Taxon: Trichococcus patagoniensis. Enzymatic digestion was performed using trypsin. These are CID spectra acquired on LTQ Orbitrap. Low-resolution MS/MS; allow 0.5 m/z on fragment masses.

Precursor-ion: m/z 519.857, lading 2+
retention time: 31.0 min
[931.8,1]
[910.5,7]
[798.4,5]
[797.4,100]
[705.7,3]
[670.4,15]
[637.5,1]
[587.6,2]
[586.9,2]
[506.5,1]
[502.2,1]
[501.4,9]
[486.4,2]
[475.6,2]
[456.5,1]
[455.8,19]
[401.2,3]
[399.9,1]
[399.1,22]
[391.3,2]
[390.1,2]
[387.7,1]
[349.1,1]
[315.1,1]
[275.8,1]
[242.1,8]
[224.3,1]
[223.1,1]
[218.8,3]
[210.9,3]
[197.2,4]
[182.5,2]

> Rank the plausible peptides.
  KIPLTVLVR	99%

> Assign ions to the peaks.
242.1 = b2, 399.1 = y7++, 455.8 = y8++, 486.4 = y4, 797.4 = y7, 798.4 = y7 iso1, 910.5 = y8

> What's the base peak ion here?
m/z: 797.4 | Ion: y7 | Description: the last 7 residues (PLTVLVR), charge 1+

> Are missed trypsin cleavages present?
Count: 1. Location: after K1.